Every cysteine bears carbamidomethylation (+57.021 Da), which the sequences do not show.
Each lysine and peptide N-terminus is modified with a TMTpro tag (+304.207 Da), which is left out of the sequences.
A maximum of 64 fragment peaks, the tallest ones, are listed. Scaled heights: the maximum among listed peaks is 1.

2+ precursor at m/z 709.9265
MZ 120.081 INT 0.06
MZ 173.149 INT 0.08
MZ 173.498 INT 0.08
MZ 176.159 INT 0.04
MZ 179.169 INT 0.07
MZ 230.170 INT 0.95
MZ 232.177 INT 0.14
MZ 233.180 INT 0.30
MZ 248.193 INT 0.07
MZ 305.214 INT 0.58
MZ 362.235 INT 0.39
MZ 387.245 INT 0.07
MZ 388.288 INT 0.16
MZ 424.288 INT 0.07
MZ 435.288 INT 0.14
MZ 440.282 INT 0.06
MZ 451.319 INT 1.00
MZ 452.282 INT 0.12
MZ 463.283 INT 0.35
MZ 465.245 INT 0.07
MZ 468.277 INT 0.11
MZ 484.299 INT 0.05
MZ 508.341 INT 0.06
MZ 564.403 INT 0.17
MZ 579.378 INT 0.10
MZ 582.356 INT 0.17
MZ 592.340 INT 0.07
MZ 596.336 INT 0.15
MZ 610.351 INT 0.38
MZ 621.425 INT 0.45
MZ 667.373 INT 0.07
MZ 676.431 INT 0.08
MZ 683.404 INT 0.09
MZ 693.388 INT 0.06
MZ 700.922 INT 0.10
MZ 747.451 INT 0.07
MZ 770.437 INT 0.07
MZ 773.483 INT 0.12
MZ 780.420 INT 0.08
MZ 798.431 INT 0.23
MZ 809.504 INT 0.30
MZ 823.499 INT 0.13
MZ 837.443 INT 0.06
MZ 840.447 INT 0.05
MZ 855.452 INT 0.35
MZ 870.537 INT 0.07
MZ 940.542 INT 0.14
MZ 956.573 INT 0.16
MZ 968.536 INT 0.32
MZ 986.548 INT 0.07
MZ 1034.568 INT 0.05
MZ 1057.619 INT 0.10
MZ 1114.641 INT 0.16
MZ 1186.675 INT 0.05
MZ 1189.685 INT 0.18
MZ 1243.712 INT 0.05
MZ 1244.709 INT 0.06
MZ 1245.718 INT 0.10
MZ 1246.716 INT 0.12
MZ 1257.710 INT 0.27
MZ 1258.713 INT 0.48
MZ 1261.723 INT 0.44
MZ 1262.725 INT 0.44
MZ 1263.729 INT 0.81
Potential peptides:
  GTFTSGLK: 99%
Mods: only the fixed ones
Chemical formula: C52[13C]14H109N11[15N]4O18
Residues whose order the peaks leave open: T4-S5
Ion assignments: 451.319 y1, 305.214 intact tag, 621.425 y3, 362.235 b1, 610.351 b3, 463.283 b2, 855.452 b6, 968.536 b7, 809.504 y5, 798.431 b5, 582.356 a3, 564.403 y2, 956.573 y6, 435.288 a2, 940.542 a7, 700.922 p-H2O^2+, 1057.619 y7, 780.420 b5-H2O, 770.437 a5, 592.340 b3-H2O, 693.388 b4-H2O, 837.443 b6-H2O, 120.081 immonium F

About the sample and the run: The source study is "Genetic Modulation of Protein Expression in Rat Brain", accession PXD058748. Organism(s): Rattus norvegicus. Conditions of this sample: material: whole brain. Peptides were produced with trypsin as the protease. Mass spectrometer: Orbitrap Fusion. Fragmentation method: HCD.